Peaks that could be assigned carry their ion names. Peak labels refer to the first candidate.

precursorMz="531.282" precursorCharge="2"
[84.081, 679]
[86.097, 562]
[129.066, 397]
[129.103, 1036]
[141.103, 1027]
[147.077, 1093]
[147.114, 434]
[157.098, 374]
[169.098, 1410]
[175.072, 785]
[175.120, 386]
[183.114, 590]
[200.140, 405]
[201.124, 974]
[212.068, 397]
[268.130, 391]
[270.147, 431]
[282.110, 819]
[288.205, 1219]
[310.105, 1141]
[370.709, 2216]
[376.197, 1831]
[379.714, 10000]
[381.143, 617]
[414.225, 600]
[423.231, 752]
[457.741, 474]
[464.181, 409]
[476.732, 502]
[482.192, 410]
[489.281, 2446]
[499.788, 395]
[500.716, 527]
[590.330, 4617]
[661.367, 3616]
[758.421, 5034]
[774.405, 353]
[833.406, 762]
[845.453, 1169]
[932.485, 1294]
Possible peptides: no reliable match
Observed mass: 1060.549 Da

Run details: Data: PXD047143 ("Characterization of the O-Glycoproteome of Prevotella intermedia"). Sample source (organism): Prevotella intermedia ATCC 25611 = DSM 20706. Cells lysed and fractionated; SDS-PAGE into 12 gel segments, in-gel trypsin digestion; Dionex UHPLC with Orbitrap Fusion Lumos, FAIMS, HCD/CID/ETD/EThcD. The sample: strain: ATCC 25611. The digesting enzyme was trypsin. Run on Orbitrap Fusion Lumos.